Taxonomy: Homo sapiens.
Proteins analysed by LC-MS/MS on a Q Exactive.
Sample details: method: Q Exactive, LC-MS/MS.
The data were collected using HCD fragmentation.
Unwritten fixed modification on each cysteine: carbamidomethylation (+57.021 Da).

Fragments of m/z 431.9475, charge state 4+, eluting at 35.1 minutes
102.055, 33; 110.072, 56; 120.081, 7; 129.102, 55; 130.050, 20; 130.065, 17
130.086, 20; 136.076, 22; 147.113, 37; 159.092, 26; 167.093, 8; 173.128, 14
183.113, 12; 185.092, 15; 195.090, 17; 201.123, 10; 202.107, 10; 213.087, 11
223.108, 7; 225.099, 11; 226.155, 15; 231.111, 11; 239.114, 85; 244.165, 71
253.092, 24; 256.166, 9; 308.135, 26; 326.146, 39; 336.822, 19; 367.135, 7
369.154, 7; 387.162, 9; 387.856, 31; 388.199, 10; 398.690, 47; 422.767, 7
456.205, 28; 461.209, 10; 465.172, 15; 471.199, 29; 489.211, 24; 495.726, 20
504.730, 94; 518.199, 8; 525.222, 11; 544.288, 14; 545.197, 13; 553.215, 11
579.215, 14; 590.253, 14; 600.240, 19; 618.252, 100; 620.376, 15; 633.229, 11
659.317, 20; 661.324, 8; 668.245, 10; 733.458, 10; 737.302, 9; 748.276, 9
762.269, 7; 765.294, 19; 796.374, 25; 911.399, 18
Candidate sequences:
  THSYEVPDHDNWPK - 0.99
Precursor error: +1.1 ppm | Cleavages seen: 11 of 13 | Residues the ladder does not order: T1-H2, N11-W12
Fragment annotation: 147.11 = y1; 244.17 = y2; 544.29 = y4; 659.32 = y5; 796.37 = y6; 398.69 = y6^2+; 911.40 = y7; 456.21 = y7^2+; 504.73 = y8^2+; 336.82 = y8^3+; 239.11 = b2; 326.15 = b3; 489.21 = b4; 618.25 = b5; 129.10 = y1-H2O; 130.09 = y1-NH3; 226.16 = y2-H2O; 495.73 = y8-H2O^2+; 308.14 = b3-H2O; 471.20 = b4-H2O; 600.24 = b5-H2O; 590.25 = a5; 185.09 = PD-CO internal; 213.09 = PD internal; 225.10 = HS internal; 253.09 = DH internal; 367.14 = HDN internal; 465.17 = PDHD internal; 553.22 = HDNW internal; 579.22 = PDHDN internal; 765.29 = PDHDNW internal; 102.06 = imm. E; 110.07 = imm. H; 136.08 = imm. Y; 159.09 = imm. W